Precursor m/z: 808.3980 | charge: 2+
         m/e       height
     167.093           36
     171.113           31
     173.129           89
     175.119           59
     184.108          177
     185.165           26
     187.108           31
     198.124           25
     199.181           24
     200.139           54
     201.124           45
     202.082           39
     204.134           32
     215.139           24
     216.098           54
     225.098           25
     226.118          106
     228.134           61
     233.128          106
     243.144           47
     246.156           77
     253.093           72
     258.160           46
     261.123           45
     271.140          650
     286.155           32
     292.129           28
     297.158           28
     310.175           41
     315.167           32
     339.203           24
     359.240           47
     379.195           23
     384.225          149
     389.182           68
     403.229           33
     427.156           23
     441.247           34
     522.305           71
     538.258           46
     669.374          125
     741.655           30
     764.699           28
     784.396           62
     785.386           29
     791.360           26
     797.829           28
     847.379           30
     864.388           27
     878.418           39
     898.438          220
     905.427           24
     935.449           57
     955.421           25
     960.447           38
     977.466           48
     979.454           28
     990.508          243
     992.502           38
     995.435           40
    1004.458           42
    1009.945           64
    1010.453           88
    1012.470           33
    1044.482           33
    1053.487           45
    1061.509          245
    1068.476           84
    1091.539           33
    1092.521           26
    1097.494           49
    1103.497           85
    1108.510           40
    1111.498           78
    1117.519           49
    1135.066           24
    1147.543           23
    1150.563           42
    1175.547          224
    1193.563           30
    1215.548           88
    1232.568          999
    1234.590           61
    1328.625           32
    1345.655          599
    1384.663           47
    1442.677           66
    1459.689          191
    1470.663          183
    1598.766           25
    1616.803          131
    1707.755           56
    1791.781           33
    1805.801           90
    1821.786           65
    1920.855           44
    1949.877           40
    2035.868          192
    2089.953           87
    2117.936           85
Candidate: (cam)-VNLGNYNDFYIAR - moderate
Fragment matches: 1232.568 -> y10, 271.140 -> b2, 1345.655 -> y11, 1061.509 -> y8, 1175.547 -> y9, 898.438 -> y7, 1459.689 -> y12, 384.225 -> b3, 669.374 -> y5, 1215.548 -> y10-NH3, 246.156 -> y2, 522.305 -> y4, 1442.677 -> y12-NH3, 784.396 -> y6, 228.134 -> int(NL), 175.119 -> y1, 200.139 -> int(NL-CO), 359.240 -> y3, 243.144 -> a2, 538.258 -> b5-NH3, 441.247 -> b4, 1044.482 -> y8-NH3, 1328.625 -> y11-NH3, 171.113 -> int(LG)

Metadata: Taxonomy: Flavobacterium johnsoniae. Experimental condition: strain: CJ1827 (streptomycin-resistant derivative of ATCC 17061); material: cell lysate; medium: Casitone Yeast Extract (CYE); extract: anti-GFP co-immunoprecipitation after DSSO cross-linking. Proteins were proteolysed with trypsin. The instrument was Q Exactive Plus. The peak lists were processed by MaxQuant, which moves fragments of known charge to their 1+ m/z.